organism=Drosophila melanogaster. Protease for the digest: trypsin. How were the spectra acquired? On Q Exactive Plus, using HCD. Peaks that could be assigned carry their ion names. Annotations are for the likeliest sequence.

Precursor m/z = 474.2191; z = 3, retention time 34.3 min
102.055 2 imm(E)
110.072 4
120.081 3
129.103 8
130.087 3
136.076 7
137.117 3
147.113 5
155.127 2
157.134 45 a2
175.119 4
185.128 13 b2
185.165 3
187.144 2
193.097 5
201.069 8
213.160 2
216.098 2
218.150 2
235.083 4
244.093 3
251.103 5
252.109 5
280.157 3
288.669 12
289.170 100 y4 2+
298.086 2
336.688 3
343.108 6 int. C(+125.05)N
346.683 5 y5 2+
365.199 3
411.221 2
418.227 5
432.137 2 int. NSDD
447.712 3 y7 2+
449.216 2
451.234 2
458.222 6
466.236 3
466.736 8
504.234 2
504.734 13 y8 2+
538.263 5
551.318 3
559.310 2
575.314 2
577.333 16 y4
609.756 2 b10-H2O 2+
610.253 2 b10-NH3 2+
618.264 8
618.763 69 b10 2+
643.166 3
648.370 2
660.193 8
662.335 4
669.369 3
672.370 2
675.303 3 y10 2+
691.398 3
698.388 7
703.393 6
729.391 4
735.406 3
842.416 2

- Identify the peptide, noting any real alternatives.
  AIC(+125.05)NSDDPR(+10.01)ER(+10.01) (confidence 0.99)